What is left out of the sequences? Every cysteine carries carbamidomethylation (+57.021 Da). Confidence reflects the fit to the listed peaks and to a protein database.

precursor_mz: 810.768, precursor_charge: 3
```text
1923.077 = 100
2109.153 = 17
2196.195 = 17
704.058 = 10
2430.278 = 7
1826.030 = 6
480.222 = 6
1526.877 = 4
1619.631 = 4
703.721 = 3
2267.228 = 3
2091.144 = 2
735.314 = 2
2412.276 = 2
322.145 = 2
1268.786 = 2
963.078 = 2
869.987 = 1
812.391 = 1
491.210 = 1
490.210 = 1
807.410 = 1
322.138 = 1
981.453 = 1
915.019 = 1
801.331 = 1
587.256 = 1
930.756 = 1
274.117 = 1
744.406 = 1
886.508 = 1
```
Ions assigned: 886.508: y8, 1268.786: y11 +LLR, 869.987: y15^2, 1826.030: y16 +S, 1923.077: y17 +P, 2109.153: y18 +W, 703.721: y18^3, 2196.195: y19 +S, 2267.228: y20 +A, 322.138: b3 +YAS, 2091.144: y18-H2O, 490.210: b4-H2O, 587.256: b5-H2O, 2430.278: precursor, 274.117: SW internal
Peptide: YASWPSNVQELLRPTFPGVIR (90%)
Bond coverage: 8 of 20; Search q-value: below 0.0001; Order taken from the database: N7-E10, L11-R13, P14-R21

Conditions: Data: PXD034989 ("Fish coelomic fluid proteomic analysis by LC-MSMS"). Digestion enzyme: trypsin. Acquired on timsTOF Pro.